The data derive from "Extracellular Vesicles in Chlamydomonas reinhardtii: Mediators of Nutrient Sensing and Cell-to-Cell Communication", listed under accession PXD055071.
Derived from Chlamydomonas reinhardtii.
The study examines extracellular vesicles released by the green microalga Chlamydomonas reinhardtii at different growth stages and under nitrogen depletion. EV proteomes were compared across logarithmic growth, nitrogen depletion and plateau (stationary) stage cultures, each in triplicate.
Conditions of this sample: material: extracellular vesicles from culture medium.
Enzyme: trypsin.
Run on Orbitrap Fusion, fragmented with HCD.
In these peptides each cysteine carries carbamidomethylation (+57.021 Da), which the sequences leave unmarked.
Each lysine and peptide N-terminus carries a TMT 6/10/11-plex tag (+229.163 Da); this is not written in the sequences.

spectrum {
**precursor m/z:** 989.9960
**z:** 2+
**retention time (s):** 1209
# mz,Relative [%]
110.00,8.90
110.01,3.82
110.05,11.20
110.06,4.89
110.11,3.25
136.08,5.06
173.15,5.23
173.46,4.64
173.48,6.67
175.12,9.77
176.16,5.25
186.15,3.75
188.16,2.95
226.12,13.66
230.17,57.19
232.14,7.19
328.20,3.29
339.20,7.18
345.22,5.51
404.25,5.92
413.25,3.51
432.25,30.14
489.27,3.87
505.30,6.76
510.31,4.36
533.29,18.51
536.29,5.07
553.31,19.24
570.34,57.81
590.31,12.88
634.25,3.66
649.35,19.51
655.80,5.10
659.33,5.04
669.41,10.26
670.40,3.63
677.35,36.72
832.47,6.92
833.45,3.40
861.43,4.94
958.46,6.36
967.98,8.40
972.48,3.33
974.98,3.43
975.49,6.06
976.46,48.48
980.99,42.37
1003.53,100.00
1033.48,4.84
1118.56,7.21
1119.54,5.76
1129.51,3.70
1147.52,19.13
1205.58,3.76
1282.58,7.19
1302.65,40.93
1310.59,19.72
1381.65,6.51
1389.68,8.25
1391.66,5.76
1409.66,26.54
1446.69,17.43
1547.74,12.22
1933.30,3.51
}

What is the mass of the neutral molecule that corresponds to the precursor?
First m/z − 1.00728, then × 2: 1977.977 Da.

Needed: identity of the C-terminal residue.
The residue is arginine (R).

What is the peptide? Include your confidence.
W(+15.99)TGSPSDGNYVPQLGR
How sure: 90%

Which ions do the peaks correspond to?
1003.53 [y_9], 570.34 [y_5], 230.17 [tag ion], 976.46 [b_7], 980.99 [precursor-H2O²⁺], 1302.65 [y_12], 677.35 [b_4], 432.25 [b_1], 1409.66 [b_11], 1310.59 [b_10], 649.35 [a_4], 553.31 [y_5-NH3], 1147.52 [b_9], 533.29 [b_2], 1446.69 [y_14], 226.12 [PQ internal], 590.31 [b_3], 1547.74 [y_15], 669.41 [y_6], 175.12 [y_1], 1389.68 [y_13], 1118.56 [y_10], 232.14 [y_2], 339.20 [PQL internal], 832.47 [y_7], 505.30 [a_2], 404.25 [a_1], 345.22 [y_3], 136.08 [Y immonium], 659.33 [b_4-H2O], 861.43 [b_6], 1033.48 [b_8], 1129.51 [b_9-H2O], 634.25 [PSDGNY internal], 328.20 [y_3-NH3]

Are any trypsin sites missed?
Missed sites: 0.

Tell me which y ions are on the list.
y1, y2, y3, y5, y6, y7, y9, y10, y12, y13, y14 and y15.

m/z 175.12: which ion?
Assignment for m/z 175.12: y_1, i.e. the last residue (R), charge 1+.

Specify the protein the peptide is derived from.
Flagellar associated protein (CHLRE_02g077800v5, A0A2K3E0C1), residues 701 to 716.